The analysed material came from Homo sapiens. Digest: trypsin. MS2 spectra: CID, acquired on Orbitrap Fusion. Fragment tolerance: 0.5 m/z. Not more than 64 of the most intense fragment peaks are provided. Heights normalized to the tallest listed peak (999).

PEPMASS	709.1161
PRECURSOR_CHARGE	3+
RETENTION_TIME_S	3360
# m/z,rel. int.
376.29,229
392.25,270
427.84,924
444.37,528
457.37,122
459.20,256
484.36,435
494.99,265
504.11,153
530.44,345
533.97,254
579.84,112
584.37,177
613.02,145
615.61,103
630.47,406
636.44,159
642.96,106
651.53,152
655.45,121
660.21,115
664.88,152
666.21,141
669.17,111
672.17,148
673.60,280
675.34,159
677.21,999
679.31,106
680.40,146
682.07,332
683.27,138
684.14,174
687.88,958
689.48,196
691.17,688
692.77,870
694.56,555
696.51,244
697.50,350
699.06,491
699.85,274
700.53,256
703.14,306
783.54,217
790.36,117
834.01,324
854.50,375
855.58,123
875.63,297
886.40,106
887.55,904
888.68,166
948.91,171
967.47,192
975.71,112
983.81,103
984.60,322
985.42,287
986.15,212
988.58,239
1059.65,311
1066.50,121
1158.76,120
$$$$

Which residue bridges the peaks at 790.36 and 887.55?
gap=97.19; residue=proline (P); residue mass=97.05

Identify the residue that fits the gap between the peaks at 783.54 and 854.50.
They sit 70.96 apart, and that matches alanine (A) (residue mass 71.04).

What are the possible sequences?
* [+229.1629]-GATPGK[+42.0106]ALVATPGK[+229.1629]K[+229.1629] (99%)

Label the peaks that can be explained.
b7++ 427.84
y4 887.55
y4++ 444.37
b8++ 484.36
b7 854.50
y6++ 530.44
y12++ 834.01
y6 1059.65
precursor-H2O+++ 703.14
b14++ or y13-H2O++ 875.63
b6++ 392.25
y5++ 494.99
b3 459.20
b9++ 533.97
y5 988.58
y1 376.29
b6 783.54
b8 967.47
y4 M+1 888.68
y8++ 636.44
y9++ 672.17
b7 M+1 855.58
b9 1066.50
y7 1158.76
y3 790.36
y7++ 579.84